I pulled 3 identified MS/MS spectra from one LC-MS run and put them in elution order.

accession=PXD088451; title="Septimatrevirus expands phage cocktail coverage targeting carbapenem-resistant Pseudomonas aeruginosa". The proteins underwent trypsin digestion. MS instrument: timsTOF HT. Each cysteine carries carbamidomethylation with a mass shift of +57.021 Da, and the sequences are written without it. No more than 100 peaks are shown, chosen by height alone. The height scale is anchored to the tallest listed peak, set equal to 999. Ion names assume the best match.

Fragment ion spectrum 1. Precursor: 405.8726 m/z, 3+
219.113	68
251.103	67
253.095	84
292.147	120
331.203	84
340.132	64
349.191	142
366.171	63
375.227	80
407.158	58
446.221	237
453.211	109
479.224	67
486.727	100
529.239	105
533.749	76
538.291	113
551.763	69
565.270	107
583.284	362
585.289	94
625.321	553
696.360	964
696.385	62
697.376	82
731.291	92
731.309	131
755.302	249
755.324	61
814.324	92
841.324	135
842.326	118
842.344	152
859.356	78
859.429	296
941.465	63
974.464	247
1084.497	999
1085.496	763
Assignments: 331.20 = y_3, 446.22 = y_4, 583.28 = y_5, 292.15 = y_5++, 696.36 = y_6, 859.43 = y_7, 974.46 = y_8, 551.76 = y_9++, 486.73 = b_8++, 565.27 = y_5-H2O, 479.22 = y_8-NH3++, 1084.50 = y_9-H2O, 253.10 = int HD, 407.16 = int QDY, 453.21 = int LHDS, 529.24 = int DYLH, 1085.50 = y_9-H2O isotope
Ranking:
* LQDYLHDSPK	0.99
Modified residues: none | Formula: C54H82N14O18 | Precursor error: +2.3 ppm | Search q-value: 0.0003

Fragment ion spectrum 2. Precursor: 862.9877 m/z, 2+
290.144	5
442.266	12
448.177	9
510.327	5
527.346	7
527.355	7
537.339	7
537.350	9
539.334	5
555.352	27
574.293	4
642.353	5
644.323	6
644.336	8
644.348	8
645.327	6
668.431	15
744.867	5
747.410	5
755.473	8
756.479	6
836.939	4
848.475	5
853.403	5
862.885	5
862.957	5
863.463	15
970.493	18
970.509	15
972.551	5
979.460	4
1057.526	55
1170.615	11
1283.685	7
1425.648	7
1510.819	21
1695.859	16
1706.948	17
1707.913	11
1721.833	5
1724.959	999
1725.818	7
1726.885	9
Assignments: 290.14 = y_2, 644.34 = y_5, 970.49 = y_8, 1057.53 = y_9, 1170.62 = y_10, 1283.69 = y_11, 642.35 = y_11++, 1510.82 = y_13, 442.27 = b_4, 555.35 = b_5, 668.43 = b_6, 755.47 = b_7, 747.41 = y_13-NH3++, 537.34 = b_5-H2O, 527.36 = a_5, 1724.96 = parent, 756.48 = b_7 isotope
Ranking:
* LTLNLISPTQPEKDR	0.90
Modified residues: none | Formula: C75H129N21O25 | Precursor error: +8.1 ppm | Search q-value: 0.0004

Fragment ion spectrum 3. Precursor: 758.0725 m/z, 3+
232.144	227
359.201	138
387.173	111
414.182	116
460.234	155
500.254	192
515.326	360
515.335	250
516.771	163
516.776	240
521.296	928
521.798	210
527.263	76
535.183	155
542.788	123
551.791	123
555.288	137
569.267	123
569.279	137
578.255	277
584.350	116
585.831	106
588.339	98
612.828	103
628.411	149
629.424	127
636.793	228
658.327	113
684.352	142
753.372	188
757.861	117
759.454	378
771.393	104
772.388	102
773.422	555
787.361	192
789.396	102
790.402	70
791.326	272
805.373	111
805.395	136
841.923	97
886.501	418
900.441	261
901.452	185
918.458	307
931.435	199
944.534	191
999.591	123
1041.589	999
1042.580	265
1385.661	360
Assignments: 232.14 = y_2, 515.33 = y_5, 628.41 = y_6, 944.53 = y_9, 1041.59 = y_10, 521.30 = y_10++, 684.35 = b_6, 771.39 = b_7, 918.46 = b_8, 612.83 = y_12-NH3++, 753.37 = b_7-H2O, 900.44 = b_8-H2O, 414.18 = int PGQM, 527.26 = int PGQMI, 521.80 = y_10++ isotope, 901.45 = b_8-H2O isotope
Ranking:
* QVLDDISFIAEPGQMIALVGR	0.90
Modified residues: none | Formula: C101H166N26O31S | Precursor error: +1.0 ppm | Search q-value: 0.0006